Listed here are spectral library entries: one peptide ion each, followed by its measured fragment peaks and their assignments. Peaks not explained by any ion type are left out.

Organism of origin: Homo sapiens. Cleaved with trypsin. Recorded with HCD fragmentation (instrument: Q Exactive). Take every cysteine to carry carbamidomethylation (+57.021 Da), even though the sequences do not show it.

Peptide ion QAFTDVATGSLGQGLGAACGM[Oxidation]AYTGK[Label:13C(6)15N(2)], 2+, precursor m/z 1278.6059
```
120.081 (72%) imm(F)
172.108 (21%) a2
200.103 (45%) b2
212.149 (51%) y2
313.197 (94%) y3
316.151 (20%) int(TDV)
330.146 (38%) b3-NH3
346.141 (18%) int(FTD-H2O)
347.173 (61%) b3
364.153 (24%) int(FTD)
387.187 (16%) int(TDVA)
431.194 (25%) b4-NH3
435.188 (17%) int(AFTD)
476.261 (51%) y4
545.236 (61%) b5-H2O
546.222 (92%) b5-NH3
547.297 (44%) y5
563.247 (47%) b5
634.320 (22%) a6
644.308 (30%) b6-H2O
645.292 (64%) b6-NH3
662.317 (39%) b6
687.355 (28%) y7-CH4SO
715.344 (27%) b7-H2O
716.329 (47%) b7-NH3
733.351 (32%) b7
751.354 (48%) y7
816.390 (22%) b8-H2O
817.378 (23%) b8-NH3
847.387 (33%) y8-CH4SO
911.388 (67%) y8
918.422 (34%) y9-CH4SO
960.448 (23%) b10-H2O
982.424 (57%) y9
1046.488 (56%) y22-NH3++
1053.455 (27%) y10
1110.484 (100%) y11
1216.592 (45%) y13-CH4SO
1223.570 (19%) y12
1280.590 (78%) y13
1401.671 (47%) y15-CH4SO
1465.670 (86%) y15
1578.737 (22%) y16
1658.817 (26%) y18-CH4SO
1722.794 (38%) y18
1823.859 (34%) y19
1894.905 (35%) y20
```
Probability: 99%

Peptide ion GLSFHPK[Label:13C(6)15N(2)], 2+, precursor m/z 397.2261
```
110.072 (27%) imm(H)
137.117 (6%) y1-H2O
143.118 (100%) a2
155.128 (3%) y1
171.113 (18%) b2
234.170 (5%) y2-H2O
235.121 (5%) int(HP)
252.180 (27%) y2
285.133 (4%) int(FH)
303.171 (3%) y5-H2O++
312.174 (5%) y5++
354.158 (16%) int(SFH-H2O)
372.167 (37%) int(SFH)
389.239 (9%) y3
536.309 (4%) y4
623.340 (39%) y5
```
Probability: 99%

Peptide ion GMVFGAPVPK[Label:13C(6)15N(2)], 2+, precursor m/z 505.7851
```
120.081 (48%) imm(F)
137.117 (20%) y1-H2O
161.075 (64%) a2
189.070 (100%) b2
234.168 (18%) y2-H2O
252.180 (85%) y2
288.138 (21%) b3
448.300 (34%) y4
576.362 (83%) y6
723.428 (85%) y7
822.495 (26%) y8
```
Probability: 99%

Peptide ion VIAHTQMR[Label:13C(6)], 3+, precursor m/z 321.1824
```
110.072 (90%) imm(H)
181.109 (16%) int(AH-CO)
181.138 (22%) y1
185.166 (49%) a2
209.103 (75%) int(AH)
330.671 (88%) y5-H2O++
339.676 (90%) y5++
366.189 (41%) y6-H2O++
375.195 (54%) y6++
440.243 (18%) y3
541.288 (100%) y4
678.340 (27%) y5
749.378 (18%) y6
```
Probability: 99%

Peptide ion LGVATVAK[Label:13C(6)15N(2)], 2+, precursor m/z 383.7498
```
137.117 (20%) y1-H2O
143.118 (22%) a2
155.128 (25%) y1
171.114 (27%) b2
226.165 (26%) y2
228.134 (11%) int(GVA)
325.230 (12%) y3
329.181 (14%) int(GVAT)
426.283 (21%) y4
497.316 (32%) y5
653.410 (100%) y7
```
Probability: 99%

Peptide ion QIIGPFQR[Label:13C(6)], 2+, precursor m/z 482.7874
```
120.081 (14%) imm(F)
181.140 (10%) y1
214.155 (36%) a2
224.141 (21%) b2-H2O
242.150 (17%) b2
456.263 (17%) y3
473.781 (16%) precursor-H2O++
536.288 (10%) y4-NH3
553.319 (21%) y4
610.342 (100%) y5
723.423 (75%) y6
```
Probability: 99%